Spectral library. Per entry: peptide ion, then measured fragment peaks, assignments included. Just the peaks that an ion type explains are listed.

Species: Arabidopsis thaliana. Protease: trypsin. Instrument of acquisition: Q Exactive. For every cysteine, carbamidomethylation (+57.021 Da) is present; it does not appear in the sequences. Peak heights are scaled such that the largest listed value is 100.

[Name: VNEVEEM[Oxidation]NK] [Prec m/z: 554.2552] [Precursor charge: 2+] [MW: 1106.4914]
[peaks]
129.103, 100 = y1-H2O+ / 147.113, 73 = y1+ /
130.087, 41 = y1-NH3+ / 244.130, 34 = y2-NH3+ /
666.277, 31 = y5+ / 214.119, 27 = b2+ /
894.392, 19 = y7+ / 602.279, 15 = y5-CH4SO+ /
765.343, 15 = y6+ / 197.093, 15 = b2-NH3+ /
519.224, 15 = y4-H2O+ / 343.161, 13 = b3+ /
326.133, 12 = b3-NH3+
Confidence: 0.99

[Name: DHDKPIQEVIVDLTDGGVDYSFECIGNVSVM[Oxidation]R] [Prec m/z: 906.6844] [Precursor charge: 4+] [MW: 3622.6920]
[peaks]
778.392, 100 = y7+ / 508.258, 77 = y4+ /
714.394, 70 = y7-CH4SO+ / 120.082, 51 = immonium F /
695.359, 46 = b12++ / 531.767, 43 = b9++ /
444.259, 39 = y4-CH4SO+ / 1051.508, 34 = y9+ /
588.310, 34 = b10++ / 136.076, 32 = immonium Y /
1062.526, 28 = b9+ / 987.511, 26 = y9-CH4SO+ /
891.479, 25 = y8+ / 1175.613, 24 = b10+ /
721.371, 23 = y6+ / 1180.552, 21 = y10+ /
1274.681, 20 = b11+ / 916.961, 18 = b17++ /
827.482, 17 = y8-CH4SO+ / 1116.553, 17 = y10-CH4SO+ /
607.333, 16 = y5+ / 253.094, 16 = b2+ /
322.156, 16 = y2+ / 1024.009, 16 = b19++ /
175.120, 15 = y1+ / 1414.658, 14 = y12+ /
421.224, 13 = y3+ / 657.372, 13 = y6-CH4SO+ /
1327.625, 13 = y11+ / 1389.708, 13 = b12+ /
637.843, 12 = b11++ / 963.463, 12 = b8+ /
1350.655, 12 = y12-CH4SO+ / 482.234, 12 = b8++ /
133.044, 12 = immonium C(cam) / 543.332, 11 = y5-CH4SO+ /
751.901, 11 = b13++ / 328.188, 11 = internal IVD /
1263.617, 10 = y11-CH4SO+ / 368.121, 10 = b3+ /
834.415, 10 = b7+ / 860.438, 10 = b15++ isotope /
1140.549, 10 = b21-NH3++ / 706.352, 9 = b6+ /
277.121, 9 = internal FE / 496.216, 9 = b4+ /
761.362, 9 = y7-NH3+ / 329.147, 9 = internal DGGV /
229.120, 9 = internal EV / 258.157, 9 = y2-CH4SO+ /
859.933, 8 = b15++ / 201.125, 8 = internal EV-CO
Confidence: 0.99

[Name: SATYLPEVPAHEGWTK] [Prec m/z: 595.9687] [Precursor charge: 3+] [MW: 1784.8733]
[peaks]
925.458, 100 = y8+ / 131.083, 40 = a2+ /
147.114, 29 = y1+ / 136.077, 27 = immonium Y /
625.815, 26 = y11++ / 129.103, 25 = y1-H2O+ /
1250.609, 24 = y11+ / 326.173, 24 = internal PEV /
130.087, 14 = y1-NH3+ / 242.115, 11 = b3-H2O+ /
1024.531, 11 = y9+ / 463.232, 11 = y8++ /
260.126, 10 = b3+ / 159.078, 10 = b2+ /
757.366, 10 = y6+ / 405.180, 10 = b4-H2O+ /
512.766, 9 = y9++ / 248.163, 7 = y2+
Confidence: 0.99